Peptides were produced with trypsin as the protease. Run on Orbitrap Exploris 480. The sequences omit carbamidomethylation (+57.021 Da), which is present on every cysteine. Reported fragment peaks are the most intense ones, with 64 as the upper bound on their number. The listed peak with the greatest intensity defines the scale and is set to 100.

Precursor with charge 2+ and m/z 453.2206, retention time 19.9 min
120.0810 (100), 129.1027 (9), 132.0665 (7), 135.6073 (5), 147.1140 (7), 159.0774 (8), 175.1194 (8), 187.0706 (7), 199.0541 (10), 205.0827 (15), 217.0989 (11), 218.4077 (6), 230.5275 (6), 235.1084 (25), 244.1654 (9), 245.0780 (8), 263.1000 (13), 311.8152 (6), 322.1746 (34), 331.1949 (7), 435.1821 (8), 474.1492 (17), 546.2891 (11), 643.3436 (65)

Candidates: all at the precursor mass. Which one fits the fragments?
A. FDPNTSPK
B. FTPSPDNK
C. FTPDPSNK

A.

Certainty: secure
Assigned peaks: 147.11 is y1 +K; 244.17 is y2 +P; 331.19 is y3 +S; 546.29 is y5 +NT; 643.34 is y6 +P; 322.17 is y6^2+; 263.10 is b2 +FD; 129.10 is y1-H2O; 235.11 is a2; 120.08 is immonium F